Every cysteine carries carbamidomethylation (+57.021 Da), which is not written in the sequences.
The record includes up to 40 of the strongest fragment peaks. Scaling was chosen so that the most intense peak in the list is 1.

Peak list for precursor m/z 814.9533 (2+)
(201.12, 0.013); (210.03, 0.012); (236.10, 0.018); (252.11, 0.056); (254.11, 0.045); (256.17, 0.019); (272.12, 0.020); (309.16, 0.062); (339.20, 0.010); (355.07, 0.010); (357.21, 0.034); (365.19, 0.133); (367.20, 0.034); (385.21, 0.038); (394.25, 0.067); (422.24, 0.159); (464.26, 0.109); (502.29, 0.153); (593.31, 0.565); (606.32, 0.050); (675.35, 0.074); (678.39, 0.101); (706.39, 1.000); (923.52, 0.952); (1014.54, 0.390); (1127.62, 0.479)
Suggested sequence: NHLVEIPPNLPSSLV (confident, 99%)
Mods: none | Chemical formula: C74H121N19O22 | Calculated mass: 1627.8934 Da | Precursor error: -0.8 ppm | Matched intensity: 94% | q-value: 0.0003 | Organism: Homo sapiens | Cleavage: one end was not made by the enzyme | Residues the ladder does not order: N1-H2, P7-N9, P11-V15
Peak annotations:
y5	502.29
y9	923.52
b2	252.11
b3	365.19
b4	464.26
b5	593.31
b6	706.39
b9	1014.54
b10	1127.62
a6	678.39
int SL	201.12
int PSS-H2O	254.11
int PSS	272.12
int PPN	309.16
int LPSS	385.21
int IPPN	422.24
int PPNLPS	606.32

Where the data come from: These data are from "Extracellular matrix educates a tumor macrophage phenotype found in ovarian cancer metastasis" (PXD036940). The analysed material came from Homo sapiens. Decellularized tissue sections; ECM enriched, solubilized in 8 M urea, reduced, alkylated, Lys-C and trypsin digested; label-free nanoUPLC-MS/MS (Orbitrap), Mascot search. Experimental condition: clinical group: ovarian cancer metastasis; extract: ECM enrichment, urea solubilization, trypsin digest. The proteins underwent trypsin digestion. Acquired on Q Exactive.